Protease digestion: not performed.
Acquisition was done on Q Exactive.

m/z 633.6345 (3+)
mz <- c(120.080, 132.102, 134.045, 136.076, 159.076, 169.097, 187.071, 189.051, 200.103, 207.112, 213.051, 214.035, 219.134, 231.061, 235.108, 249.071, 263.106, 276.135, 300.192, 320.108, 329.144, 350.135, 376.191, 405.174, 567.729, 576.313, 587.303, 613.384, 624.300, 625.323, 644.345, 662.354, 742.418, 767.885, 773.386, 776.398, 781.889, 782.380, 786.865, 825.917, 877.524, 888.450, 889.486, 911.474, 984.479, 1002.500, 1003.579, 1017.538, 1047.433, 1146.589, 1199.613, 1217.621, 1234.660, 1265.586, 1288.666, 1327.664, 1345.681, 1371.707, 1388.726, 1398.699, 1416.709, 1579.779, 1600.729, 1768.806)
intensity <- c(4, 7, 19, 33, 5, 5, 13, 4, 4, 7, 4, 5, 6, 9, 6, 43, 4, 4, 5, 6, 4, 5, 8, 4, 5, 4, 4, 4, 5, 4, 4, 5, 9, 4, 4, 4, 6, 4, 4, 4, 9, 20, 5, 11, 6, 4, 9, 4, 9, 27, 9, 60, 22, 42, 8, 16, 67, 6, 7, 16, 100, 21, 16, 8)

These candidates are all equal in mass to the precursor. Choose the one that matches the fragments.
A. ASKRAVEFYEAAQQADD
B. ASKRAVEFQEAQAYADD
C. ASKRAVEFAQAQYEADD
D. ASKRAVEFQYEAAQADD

B (ASKRAVEFQEAQAYADD).

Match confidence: near certain
Assignments:
- Imm-F, 120.08
- y1, 134.05
- Imm-Y, 136.08
- b2, 159.08
- internal AD, 187.07
- internal AQ, 200.10
- internal AY-28, 207.11
- y2-18, 231.06
- internal AY, 235.11
- y2, 249.07
- internal FQ, 276.14
- y3, 320.11
- internal QEA, 329.14
- internal YAD, 350.14
- internal EFQ, 405.17
- b6, 613.38
- b7, 742.42
- b14-17^2+, 781.89
- b15^2+, 825.92
- b8, 889.49
- b9, 1017.54
- b10, 1146.59
- b11-18, 1199.61
- b11, 1217.62
- b12-18, 1327.66
- b12, 1345.68
- a13, 1388.73
- b13-18, 1398.70
- b13, 1416.71
- b14, 1579.78